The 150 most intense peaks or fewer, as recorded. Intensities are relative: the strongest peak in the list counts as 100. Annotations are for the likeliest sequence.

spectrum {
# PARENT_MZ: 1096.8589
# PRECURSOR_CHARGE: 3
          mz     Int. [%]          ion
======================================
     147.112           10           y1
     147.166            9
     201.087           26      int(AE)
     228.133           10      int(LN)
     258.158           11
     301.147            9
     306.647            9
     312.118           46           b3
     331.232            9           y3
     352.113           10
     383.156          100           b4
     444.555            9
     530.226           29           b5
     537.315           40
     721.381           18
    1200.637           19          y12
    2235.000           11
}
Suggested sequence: [Gln->pyro-Glu]-QAEAFLNNQEYVLAHTEM[Oxidation]PTTLEGAEAAIK (60%)

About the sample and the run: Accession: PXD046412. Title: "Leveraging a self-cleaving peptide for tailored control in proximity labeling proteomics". The material is from Homo sapiens. The study tests a T2A self-cleaving peptide and a non-cleavable mutant as matched controls for TurboID proximity labeling, so that the protein of interest is present in both experimental and control setups. It is applied to find interactors of the glucocorticoid receptor and the SARS-CoV-2 nucleocapsid and NSP7 proteins in doxycycline-inducible human cells. Sample conditions: material: cells; extract: streptavidin pull-down of biotinylated proteins. The peptides result from digestion with trypsin. Source instrument: Q Exactive HF. Fragments with a clear isotope pattern were recalculated as singly charged ions.